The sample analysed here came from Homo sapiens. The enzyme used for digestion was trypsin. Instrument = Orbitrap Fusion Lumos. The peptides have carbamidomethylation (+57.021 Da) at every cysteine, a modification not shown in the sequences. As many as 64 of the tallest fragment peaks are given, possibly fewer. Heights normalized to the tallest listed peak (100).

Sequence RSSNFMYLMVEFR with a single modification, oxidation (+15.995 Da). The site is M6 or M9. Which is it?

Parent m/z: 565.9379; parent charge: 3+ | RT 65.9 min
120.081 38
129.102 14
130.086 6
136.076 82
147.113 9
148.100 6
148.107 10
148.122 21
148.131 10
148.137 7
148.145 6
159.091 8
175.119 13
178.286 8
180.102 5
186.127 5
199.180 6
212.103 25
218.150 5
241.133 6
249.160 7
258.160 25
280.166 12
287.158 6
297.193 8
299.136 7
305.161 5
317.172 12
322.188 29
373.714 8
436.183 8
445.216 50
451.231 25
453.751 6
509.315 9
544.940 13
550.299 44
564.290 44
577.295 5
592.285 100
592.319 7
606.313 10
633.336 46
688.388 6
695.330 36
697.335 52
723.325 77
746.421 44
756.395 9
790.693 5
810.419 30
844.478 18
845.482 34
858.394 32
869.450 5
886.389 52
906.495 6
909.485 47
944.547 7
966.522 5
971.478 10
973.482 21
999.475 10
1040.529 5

site: M9 | peptide: RSSNFMYLM(ox)VEFR. y5 at 697.335, b6 at 723.325 and b7 at 886.389 can be matched with the modification on M9, but not with it on M6.

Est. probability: 99%
Peak annotations: 120.08 (Imm-F), 136.08 (Imm-Y), 175.12 (y1), 305.16 (y2-NH3), 322.19 (y2), 436.18 (internal-SSNF), 445.22 (b4), 451.23 (y3), 550.30 (y4), 564.29 (a5), 592.29 (b5), 633.34 (y5-CH4SO), 695.33 (a6), 697.34 (y5), 723.33 (b6), 746.42 (y6-CH4SO), 810.42 (y6), 858.39 (a7), 886.39 (b7), 909.49 (y7-CH4SO), 971.48 (a8), 973.48 (y7), 999.48 (b8), 1040.53 (y8-CH4SO)